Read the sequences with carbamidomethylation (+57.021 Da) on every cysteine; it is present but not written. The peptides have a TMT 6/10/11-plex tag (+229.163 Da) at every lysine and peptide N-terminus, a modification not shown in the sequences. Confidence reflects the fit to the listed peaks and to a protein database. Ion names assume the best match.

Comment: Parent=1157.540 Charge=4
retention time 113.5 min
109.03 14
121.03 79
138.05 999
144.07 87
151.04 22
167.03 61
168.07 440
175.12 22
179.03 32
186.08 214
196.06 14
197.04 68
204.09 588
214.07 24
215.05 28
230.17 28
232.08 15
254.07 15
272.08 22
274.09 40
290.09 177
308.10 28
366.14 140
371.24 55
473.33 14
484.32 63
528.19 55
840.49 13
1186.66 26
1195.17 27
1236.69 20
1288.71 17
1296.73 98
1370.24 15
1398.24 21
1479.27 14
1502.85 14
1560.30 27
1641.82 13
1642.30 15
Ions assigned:
175.12  y1
371.24  y3
484.32  y4
840.49  y7
1288.71  y11
1502.85  y13
138.05  HexNAc fragment oxonium
144.07  HexNAc fragment oxonium
168.07  HexNAc-2H2O oxonium
186.08  HexNAc-H2O oxonium
204.09  HexNAc oxonium
274.09  NeuAc-H2O oxonium
366.14  HexHexNAc oxonium
528.19  Hex2HexNAc oxonium
1195.17  Y0 2+
1479.27  Y3 2+
1560.30  Y4 2+
230.17  intact tag
Possible sequences: {"VTNETLTLTFTVLQDIPVR, glycosylated (about 2238 Da of glycan, composition uncertain)": "90%"}

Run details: Organism of origin: Bos taurus. Protein cleavage by trypsin. Spectra from Q Exactive Plus.